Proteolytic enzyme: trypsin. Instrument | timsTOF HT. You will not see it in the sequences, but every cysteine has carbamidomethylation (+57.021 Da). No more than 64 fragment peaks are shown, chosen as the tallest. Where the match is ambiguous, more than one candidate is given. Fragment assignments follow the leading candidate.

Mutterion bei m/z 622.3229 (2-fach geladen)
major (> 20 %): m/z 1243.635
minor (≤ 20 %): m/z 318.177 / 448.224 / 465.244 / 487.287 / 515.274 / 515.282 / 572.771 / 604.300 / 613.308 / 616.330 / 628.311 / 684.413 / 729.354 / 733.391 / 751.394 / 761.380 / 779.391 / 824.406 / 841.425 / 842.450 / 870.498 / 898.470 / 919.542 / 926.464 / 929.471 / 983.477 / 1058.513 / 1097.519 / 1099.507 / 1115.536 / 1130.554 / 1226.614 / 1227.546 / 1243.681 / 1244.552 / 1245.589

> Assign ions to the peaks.
ion	m/z
y3 +GNK	318.18
y4 +F	465.24
y5 +Y	628.31
y6 +T	729.35
y7 +I	842.45
y8 +S	929.47
y9 +E	1058.51
y10 +G	1115.54
b5	515.28
b6 +T	616.33
b7 +Y	779.39
b8 +F	926.46
b9 +G	983.48
b10 +N	1097.52
y4-NH3	448.22
b7-H2O	761.38
a5	487.29
a7	751.39
a8	898.47
prec-H2O++	613.31
prec	1243.64

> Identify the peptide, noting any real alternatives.
KGESITYFGNK, probability 0.99

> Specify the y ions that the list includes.
y3, y4, y5, y6, y7, y8, y9 and y10.